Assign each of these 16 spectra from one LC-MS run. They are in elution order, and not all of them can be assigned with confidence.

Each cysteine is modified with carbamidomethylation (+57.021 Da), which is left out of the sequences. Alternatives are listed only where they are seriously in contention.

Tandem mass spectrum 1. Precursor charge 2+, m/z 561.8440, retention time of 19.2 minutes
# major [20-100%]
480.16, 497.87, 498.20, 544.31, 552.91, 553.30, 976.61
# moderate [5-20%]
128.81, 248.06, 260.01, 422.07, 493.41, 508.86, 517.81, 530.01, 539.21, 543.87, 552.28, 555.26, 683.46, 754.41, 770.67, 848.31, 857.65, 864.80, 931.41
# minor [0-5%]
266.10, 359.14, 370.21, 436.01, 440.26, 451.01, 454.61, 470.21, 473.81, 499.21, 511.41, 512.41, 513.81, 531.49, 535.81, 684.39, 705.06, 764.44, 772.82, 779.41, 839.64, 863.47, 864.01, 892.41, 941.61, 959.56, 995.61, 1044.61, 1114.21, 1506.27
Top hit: AGHSSKPVVLK
Confidence: confident
Matched intensity: 47% | Cleavages seen: 8 of 10 | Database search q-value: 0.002 | Protein: Phospho-2-dehydro-3-deoxyheptonate aldolase (aroF, A0A975BMK9) | Observed mass: 1121.673 Da | Order not shown by the fragments: A1-G2, P7-V8
Assigned peaks: b2 at 128.81, b3-H2O at 248.06, y2 at 260.01, b3 at 266.10, y3 at 359.14, b5-H2O at 422.07, y9^2 at 497.87, prec-H2O^2 at 552.91, y5 at 555.26, y6 at 683.46, b8 at 764.44, y7 at 770.67, y8-H2O at 839.64, y8 at 857.65, b9 at 863.47, b10-NH3 at 959.56, b10 at 976.61

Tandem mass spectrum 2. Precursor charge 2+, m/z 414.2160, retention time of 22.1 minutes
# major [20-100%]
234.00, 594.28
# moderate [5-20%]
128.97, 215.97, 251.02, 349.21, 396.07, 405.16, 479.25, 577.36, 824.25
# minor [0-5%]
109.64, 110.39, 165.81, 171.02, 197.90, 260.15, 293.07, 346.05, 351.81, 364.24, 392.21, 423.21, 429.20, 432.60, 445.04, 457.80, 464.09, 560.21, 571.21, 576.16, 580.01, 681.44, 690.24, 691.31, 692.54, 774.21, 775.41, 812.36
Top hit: HLLDDSK
Confidence: confident
Matched intensity: 81% | Cleavages seen: 4 of 6 | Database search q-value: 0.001 | Protein: Pyruvate carboxylase subunit B, PycB-like (dnm_059070, A0A975GQF6) | Observed mass: 826.417 Da | Order not shown by the fragments: L3-D4, S6-K7
Assigned peaks: y1-H2O at 128.97, y2-H2O at 215.97, y2 at 234.00, b2 at 251.02, y3 at 349.21, prec-H2O^2 at 405.16, b4 at 479.25, y5 at 577.36, b5 at 594.28, y6 at 690.24, y6+i at 691.31

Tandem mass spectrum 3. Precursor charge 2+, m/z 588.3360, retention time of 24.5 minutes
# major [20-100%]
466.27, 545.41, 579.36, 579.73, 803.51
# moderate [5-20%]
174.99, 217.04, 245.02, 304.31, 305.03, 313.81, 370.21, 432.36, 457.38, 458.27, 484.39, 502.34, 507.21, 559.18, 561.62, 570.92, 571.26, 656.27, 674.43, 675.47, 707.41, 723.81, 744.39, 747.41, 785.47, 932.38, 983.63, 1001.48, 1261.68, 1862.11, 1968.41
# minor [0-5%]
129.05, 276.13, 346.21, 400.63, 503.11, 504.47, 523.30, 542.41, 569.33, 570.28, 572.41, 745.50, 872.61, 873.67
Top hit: MLKEEIKER
Confidence: confident
Matched intensity: 65% | Cleavages seen: 7 of 8 | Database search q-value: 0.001 | Protein: CO-methylating acetyl-CoA synthase (cdhC, A0A975BGZ4) | Observed mass: 1174.657 Da | Order not shown by the fragments: M1-L2
Assigned peaks: y1 at 174.99, a2 at 217.04, b2 at 245.02, y2 at 304.31, y3 at 432.36, y7-H2O^2 at 457.38, y7^2 at 466.27, b4-H2O at 484.39, b4 at 502.34, y4 at 545.41, prec-H2O^2 at 579.73, y5-H2O at 656.27, y5 at 674.43, y5+i at 675.47, b6 at 744.39, b6+i at 745.50, y6-H2O at 785.47, y6 at 803.51, b7 at 872.61, b8-H2O at 983.63, b8 at 1001.48

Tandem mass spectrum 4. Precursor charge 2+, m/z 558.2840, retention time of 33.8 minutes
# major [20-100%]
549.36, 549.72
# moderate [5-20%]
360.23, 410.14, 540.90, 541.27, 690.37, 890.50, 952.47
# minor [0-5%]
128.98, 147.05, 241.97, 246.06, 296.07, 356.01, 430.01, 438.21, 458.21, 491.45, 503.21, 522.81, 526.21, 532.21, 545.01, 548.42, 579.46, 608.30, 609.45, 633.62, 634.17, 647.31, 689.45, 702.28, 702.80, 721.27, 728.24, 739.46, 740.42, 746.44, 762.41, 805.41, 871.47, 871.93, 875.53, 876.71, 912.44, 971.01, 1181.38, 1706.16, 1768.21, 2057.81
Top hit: QPSGGPTMNVK
Confidence: confident
Matched intensity: 49% | Cleavages seen: 6 of 10 | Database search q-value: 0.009 | Protein: Formate-tetrahydrofolate ligase (fhs, A0A975BTN9) | Observed mass: 1114.553 Da | Order not shown by the fragments: Q1-P2, S3-G5, P6-T7
Assigned peaks: y1 at 147.05, y2 at 246.06, y3 at 360.23, b5-NH3 at 410.14, y4 at 491.45, prec-H2O^2 at 549.72, b7-NH3 at 608.30, b7-NH3+i at 609.45, y6 at 689.45, b8-NH3 at 739.46, y9 at 890.50, b10-NH3 at 952.47

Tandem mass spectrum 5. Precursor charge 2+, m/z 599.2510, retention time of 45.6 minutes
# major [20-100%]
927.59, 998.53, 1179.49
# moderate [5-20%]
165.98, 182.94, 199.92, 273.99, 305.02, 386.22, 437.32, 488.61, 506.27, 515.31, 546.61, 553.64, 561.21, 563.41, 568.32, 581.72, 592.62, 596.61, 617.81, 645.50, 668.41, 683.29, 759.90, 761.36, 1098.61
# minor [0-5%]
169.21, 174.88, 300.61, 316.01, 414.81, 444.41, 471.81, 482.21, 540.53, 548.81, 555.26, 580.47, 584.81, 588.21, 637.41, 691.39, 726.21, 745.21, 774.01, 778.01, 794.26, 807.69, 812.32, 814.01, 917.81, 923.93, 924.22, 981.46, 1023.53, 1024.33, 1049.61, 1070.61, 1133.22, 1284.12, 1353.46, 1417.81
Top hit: AQADEDMYVR
Confidence: confident
Matched intensity: 31% | Cleavages seen: 7 of 9 | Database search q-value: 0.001 | Protein: 4-hydroxybutyryl-CoA dehydratase (dnm_056620, A0A975GQ26) | Observed mass: 1196.487 Da | Order not shown by the fragments: A1-Q2, Y8-V9
Assigned peaks: b4 at 386.22, y3 at 437.32, b5 at 515.31, y4 at 568.32, y5 at 683.29, b7 at 761.36, y6 at 812.32, y7 at 927.59, y8-NH3 at 981.46, y8 at 998.53, b9 at 1023.53

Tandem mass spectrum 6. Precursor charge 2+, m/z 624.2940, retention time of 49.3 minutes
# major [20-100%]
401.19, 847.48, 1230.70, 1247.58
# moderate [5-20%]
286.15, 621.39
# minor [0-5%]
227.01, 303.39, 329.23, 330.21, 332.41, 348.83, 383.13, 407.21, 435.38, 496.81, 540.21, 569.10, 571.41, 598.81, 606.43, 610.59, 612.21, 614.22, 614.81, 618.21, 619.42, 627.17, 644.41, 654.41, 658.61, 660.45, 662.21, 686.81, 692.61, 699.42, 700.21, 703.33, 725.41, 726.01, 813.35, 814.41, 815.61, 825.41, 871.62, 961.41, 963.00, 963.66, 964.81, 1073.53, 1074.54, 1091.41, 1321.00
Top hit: REDPEGEFIR
Confidence: likely
Observed mass: 1246.573 Da
Assigned peaks: b2 at 286.15, b3 at 401.19, b7^2 at 407.21, y3 at 435.38, y5 at 621.39, b5 at 627.17, b7 at 813.35, b7+i at 814.41, y7 at 847.48, y9 at 1091.41

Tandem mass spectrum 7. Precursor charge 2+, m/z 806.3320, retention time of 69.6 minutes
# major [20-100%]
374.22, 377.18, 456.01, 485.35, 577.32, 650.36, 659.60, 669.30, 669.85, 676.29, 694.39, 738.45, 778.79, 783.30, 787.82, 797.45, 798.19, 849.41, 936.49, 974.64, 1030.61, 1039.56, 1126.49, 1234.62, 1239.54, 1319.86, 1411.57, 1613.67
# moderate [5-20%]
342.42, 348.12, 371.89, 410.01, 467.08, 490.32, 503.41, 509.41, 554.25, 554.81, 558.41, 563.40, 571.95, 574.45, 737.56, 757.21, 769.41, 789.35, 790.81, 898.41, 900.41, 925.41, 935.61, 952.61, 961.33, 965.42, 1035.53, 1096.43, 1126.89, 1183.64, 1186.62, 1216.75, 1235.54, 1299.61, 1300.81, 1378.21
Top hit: AELDSCPYVSDEAR
Confidence: confident
Matched intensity: 23% | Cleavages seen: 6 of 13 | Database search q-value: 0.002 | Protein: Acetyl-CoA decarbonylase/synthase complex, subunit gamma (cdhE, A0A975BHJ2) | Observed mass: 1610.649 Da | Order not shown by the fragments: A1-E2, L3-D4, P7-V9, D11-R14
Assigned peaks: y4 at 490.32, y5 at 577.32, b6 or y6 at 676.29, prec-H2O^2 at 797.45, y8 at 936.49, b9 at 1035.53, y9 at 1096.43, y10 at 1183.64, y12 at 1411.57

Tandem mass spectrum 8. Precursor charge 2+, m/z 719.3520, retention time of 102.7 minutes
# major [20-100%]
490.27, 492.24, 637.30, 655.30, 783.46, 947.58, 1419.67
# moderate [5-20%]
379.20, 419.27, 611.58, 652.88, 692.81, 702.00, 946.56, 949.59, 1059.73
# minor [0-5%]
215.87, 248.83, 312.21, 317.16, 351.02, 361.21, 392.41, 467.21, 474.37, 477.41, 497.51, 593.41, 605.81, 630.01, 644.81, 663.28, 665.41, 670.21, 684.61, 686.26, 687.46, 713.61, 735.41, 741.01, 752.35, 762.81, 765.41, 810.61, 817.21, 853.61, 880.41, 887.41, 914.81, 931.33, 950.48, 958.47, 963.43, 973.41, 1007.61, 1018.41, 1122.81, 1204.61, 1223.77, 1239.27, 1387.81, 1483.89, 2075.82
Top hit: NTYIYPPVPSMR
Confidence: confident
Matched intensity: 61% | Cleavages seen: 6 of 11 | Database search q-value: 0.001 | Protein: methylmalonyl-CoA mutase (sbm, A0A975BQT2) | Observed mass: 1436.689 Da | Order not shown by the fragments: N1-T2, P7-V8, P9-R12
Assigned peaks: b3-H2O at 361.21, b3 at 379.20, y7^2 at 392.41, y4 at 490.27, b4 at 492.24, y10^2 at 611.58, b5-H2O at 637.30, b5 at 655.30, b6-NH3 at 735.41, b6 at 752.35, y7-H2O at 765.41, y7 at 783.46, y8 at 946.56, y9 at 1059.73, y10-H2O at 1204.61

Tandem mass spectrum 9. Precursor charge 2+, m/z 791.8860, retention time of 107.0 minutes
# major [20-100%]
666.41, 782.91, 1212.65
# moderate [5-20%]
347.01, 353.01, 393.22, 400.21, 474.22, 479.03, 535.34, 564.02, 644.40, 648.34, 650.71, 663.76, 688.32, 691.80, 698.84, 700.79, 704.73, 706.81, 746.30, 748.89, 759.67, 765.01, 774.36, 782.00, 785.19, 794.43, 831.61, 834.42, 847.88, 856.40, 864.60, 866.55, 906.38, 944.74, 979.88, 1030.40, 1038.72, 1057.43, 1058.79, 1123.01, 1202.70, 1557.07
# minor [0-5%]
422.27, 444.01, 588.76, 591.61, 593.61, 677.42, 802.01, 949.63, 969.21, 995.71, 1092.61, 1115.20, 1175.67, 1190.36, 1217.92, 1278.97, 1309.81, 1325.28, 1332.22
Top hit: LGSIGCESLGTDFVK
Confidence: confident
Matched intensity: 38% | Cleavages seen: 7 of 14 | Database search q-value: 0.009 | Protein: AMP-dependent synthetase/ligase (dnm_067740, A0A975BSC3) | Observed mass: 1581.757 Da | Order not shown by the fragments: L1-G2, G5-C6, S8-L9, G10-D12, F13-K15
Assigned peaks: y3 at 393.22, a5 at 400.21, y6-H2O at 648.34, y12^2 at 663.76, y6 at 666.41, y13^2 at 706.81, prec-H2O^2 at 782.91, y8 at 866.55, y9 at 995.71, b11-H2O at 1057.43, y11 at 1212.65

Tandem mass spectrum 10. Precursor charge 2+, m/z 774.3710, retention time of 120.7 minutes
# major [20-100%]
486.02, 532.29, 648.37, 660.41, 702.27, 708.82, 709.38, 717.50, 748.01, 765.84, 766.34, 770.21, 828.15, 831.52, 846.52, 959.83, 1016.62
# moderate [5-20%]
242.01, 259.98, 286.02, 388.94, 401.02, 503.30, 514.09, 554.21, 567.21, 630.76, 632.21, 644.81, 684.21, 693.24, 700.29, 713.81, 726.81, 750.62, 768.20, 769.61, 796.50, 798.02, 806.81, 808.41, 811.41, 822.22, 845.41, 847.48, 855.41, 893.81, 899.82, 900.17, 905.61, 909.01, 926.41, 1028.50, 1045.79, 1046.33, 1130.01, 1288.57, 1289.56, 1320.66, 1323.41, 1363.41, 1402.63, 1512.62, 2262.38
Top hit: MPGMDGIETLNEIK
Confidence: confident
Matched intensity: 49% | Cleavages seen: 9 of 13 | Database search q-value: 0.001 | Protein: Two component system response regulator (dnm_056160, A0A975BR56) | Observed mass: 1546.727 Da | Order not shown by the fragments: M4-D5, T9-L10, N11-E12, I13-K14
Assigned peaks: b3 at 286.02, y4 at 503.30, b5-H2O at 514.09, b5 at 532.29, y11^2 at 632.21, y12^2 at 660.41, b7-H2O at 684.21, b7 at 702.27, y13^2 at 708.82, y6 at 717.50, prec-H2O^2 at 765.84, prec-NH3^2 at 766.34, b8 at 831.52, y7 at 846.52, y7+i at 847.48, y8 at 959.83, y9 at 1016.62, b12 at 1288.57, b12+i at 1289.56

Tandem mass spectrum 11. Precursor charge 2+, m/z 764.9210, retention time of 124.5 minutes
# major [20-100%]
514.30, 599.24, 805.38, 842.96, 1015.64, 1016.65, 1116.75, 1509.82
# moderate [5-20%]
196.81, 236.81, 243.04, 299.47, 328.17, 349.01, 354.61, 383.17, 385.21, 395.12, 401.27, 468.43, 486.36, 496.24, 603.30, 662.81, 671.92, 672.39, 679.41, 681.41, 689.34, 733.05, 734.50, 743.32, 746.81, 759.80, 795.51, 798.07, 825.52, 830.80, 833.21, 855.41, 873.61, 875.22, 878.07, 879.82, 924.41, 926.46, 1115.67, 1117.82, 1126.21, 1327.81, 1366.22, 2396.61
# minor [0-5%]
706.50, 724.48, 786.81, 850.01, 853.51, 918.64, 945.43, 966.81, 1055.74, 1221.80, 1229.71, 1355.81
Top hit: GELITPIAMEEGLR
Confidence: confident
Matched intensity: 44% | Cleavages seen: 9 of 13 | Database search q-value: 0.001 | Protein: Elongation factor Tu (tuf, A0A975BGK9) | Observed mass: 1527.827 Da | Order not shown by the fragments: G1-E2, E11-R14
Assigned peaks: y3-NH3 at 328.17, a4 at 385.21, b4-H2O at 395.12, a5 at 486.36, b5-H2O at 496.24, b5 at 514.30, y5 at 603.30, y12^2 at 671.92, b7-H2O at 706.50, b7 at 724.48, y6 at 734.50, b8 at 795.51, y7 at 805.38, y8 at 918.64, b9 at 926.46, y9 at 1015.64, y9+i at 1016.65, b10 at 1055.74, y10 at 1116.75, y10+i at 1117.82, y11 at 1229.71

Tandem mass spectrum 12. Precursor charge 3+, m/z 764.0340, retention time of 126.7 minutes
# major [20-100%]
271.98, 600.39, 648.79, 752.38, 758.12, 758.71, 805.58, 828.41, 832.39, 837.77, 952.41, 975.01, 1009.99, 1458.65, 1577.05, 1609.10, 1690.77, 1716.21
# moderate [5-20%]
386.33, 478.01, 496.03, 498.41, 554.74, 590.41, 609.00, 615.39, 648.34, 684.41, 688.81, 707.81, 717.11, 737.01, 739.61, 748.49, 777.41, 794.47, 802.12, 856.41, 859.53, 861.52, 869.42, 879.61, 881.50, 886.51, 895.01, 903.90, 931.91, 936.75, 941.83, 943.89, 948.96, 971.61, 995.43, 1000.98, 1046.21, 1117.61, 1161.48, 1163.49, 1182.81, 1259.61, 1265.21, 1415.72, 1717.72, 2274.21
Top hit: SIAQSLEEGPVAIYDTNDDPR
Confidence: probable
Matched intensity: 46% | Cleavages seen: 10 of 20 | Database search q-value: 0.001 | Protein: GAF domain-containing protein (dnm_049550, A0A975BPD6) | Observed mass: 2289.080 Da | Order not shown by the fragments: S1-L6, P10-V11, D15-T16, D19-R21
Assigned peaks: y9^2 at 554.74, y10^2 at 590.41, b6 at 600.39, b13^2 at 648.79, y12^2 at 688.81, y13-H2O^2 at 707.81, y13^2 at 717.11, prec-H2O^3 at 758.12, y7 at 832.39, b16^2 at 837.77, b17^2 at 895.01, b18^2 at 952.41, y8 at 995.43, b19-H2O^2 or y18-H2O^2 at 1000.98, y18^2 or b19^2 at 1009.99, y10-H2O at 1161.48, b14 at 1458.65, y15 at 1690.77

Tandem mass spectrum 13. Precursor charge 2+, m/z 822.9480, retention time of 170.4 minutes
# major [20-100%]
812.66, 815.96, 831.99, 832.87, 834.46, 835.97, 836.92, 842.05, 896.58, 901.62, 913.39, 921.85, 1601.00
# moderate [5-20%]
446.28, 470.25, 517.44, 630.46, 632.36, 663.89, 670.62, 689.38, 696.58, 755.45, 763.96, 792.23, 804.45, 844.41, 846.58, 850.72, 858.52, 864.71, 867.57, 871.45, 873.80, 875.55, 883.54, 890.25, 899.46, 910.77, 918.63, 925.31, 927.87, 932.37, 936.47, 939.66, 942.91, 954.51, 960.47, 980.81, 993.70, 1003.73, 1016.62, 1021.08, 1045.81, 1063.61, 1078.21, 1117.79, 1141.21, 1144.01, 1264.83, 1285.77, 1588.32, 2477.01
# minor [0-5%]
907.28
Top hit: GPILM[+15.9949]DTVTALAELGK
Confidence: probable
Matched intensity: 9% | Cleavages seen: 7 of 15 | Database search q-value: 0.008 | Observed mass: 1643.881 Da | Order not shown by the fragments: G1-I3, D6-T7, V8-A10, E13-K16
Assigned peaks: y4 at 446.28, y5 at 517.44, y6 at 630.46, y13^2 at 689.38, y9-H2O at 883.54, y9 at 901.62, y11 at 1117.79, y12 at 1264.83

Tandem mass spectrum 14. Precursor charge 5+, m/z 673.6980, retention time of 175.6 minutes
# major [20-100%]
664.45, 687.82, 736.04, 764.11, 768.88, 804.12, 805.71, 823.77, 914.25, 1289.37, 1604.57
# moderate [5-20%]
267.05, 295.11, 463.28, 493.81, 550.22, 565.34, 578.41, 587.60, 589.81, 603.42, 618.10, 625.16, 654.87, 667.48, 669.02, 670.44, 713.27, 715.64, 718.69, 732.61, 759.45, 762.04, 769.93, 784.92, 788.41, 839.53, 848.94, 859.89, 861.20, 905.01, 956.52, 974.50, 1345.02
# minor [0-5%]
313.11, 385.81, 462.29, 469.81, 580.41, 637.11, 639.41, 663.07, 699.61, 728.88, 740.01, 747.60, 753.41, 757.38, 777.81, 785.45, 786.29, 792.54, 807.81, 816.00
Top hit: FFEACELDFTHHLIDDFRDPAYYTWR
Confidence: probable
Matched intensity: 36% | Cleavages seen: 11 of 25 | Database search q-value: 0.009 | Protein: Sulfite reductase, dissimilatory-type, subunit beta (dsrB, A0A975GSN7) | Observed mass: 3363.454 Da | Order not shown by the fragments: E3-E6, L7-F9, T10-H11, H12-L13, F17-D19, P20-A21, T24-R26
Assigned peaks: a2 at 267.05, b2 at 295.11, y4^2 at 313.11, y3 at 462.29, b13^3 at 550.22, b14^3 at 587.60, y4 at 625.16, b5-H2O at 637.11, b16^3 at 664.45, prec-H2O^5 at 670.44, y10^2 at 687.82, b11^2 at 699.61, y17^3 at 736.04, y5 at 788.41, y13^2 or b21^3 at 859.89, y20^3 at 861.20, b22^3 at 914.25, y7 at 956.52, b21^2 at 1289.37, y12 at 1604.57

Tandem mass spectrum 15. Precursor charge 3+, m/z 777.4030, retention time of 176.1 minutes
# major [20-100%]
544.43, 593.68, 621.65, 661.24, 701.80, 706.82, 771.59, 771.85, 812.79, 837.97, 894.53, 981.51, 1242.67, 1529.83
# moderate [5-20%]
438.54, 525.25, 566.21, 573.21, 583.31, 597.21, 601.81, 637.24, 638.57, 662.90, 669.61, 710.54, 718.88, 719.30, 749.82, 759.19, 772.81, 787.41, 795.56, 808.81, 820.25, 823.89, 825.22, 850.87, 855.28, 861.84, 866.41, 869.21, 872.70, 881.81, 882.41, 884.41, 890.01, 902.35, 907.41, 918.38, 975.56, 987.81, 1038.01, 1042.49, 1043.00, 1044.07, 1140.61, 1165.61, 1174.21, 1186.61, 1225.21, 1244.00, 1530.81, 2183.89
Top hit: EKGDLIMMGIGGFSPLTGFMTK
Confidence: confident
Matched intensity: 40% | Cleavages seen: 12 of 21 | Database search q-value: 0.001 | Protein: sulfate adenylyltransferase (sat, A0A975BU56) | Observed mass: 2329.187 Da | Order not shown by the fragments: E1-I6, P15-L16, G18-M20, T21-K22
Assigned peaks: b5-H2O at 525.25, y5-NH3 at 566.21, b11^2 at 573.21, y5 at 583.31, b12^2 at 601.81, y12^2 at 621.65, y13-H2O^2 at 669.61, y14^2 at 706.82, b14^2 at 718.88, prec-H2O^3 at 771.59, b7 at 787.41, b16^2 at 823.89, y16^2 at 837.97, y8 at 894.53, b8 at 918.38, b9 at 975.56, y9 at 981.51, b20^2 at 1042.49, y12 at 1242.67

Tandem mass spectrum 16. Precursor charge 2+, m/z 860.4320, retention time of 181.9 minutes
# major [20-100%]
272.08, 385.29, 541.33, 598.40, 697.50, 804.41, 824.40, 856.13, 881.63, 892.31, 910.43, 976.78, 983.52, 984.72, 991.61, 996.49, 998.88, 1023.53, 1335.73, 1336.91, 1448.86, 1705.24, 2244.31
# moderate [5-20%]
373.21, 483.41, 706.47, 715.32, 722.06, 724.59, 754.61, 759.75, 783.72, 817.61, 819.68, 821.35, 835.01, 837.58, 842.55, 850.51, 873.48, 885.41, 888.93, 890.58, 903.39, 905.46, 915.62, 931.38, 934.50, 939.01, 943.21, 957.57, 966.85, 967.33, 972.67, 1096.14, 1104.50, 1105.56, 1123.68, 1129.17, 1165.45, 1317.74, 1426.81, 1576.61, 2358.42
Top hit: GSGFEFVDAIVGGVIPR
Confidence: confident
Matched intensity: 43% | Cleavages seen: 8 of 16 | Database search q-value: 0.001 | Protein: Elongation factor G (fusA2, A0A975GQC8) | Observed mass: 1718.849 Da | Order not shown by the fragments: G1-V7, G13-V14, P16-R17
Assigned peaks: y2 at 272.08, y3 at 385.29, y5 at 541.33, y6 at 598.40, y7 at 697.50, b7-H2O at 706.47, b8-H2O at 821.35, y9 at 881.63, b9 at 910.43, y10 at 996.49, b10 at 1023.53, b11-H2O at 1104.50, b14-H2O at 1317.74, b14 at 1335.73, b14+i at 1336.91, b15 at 1448.86

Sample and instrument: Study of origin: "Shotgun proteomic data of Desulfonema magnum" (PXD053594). The sample originates from Desulfonema magnum str. Montpellier. Conditions of this sample: material: cells; medium: propionate; extract: whole-cell lysate, in-solution tryptic digest (shotgun). Digestion protease: trypsin. Instrument for these spectra: Bruker Daltonics amaZon series. Fragment m/z values are accurate only to about 0.5.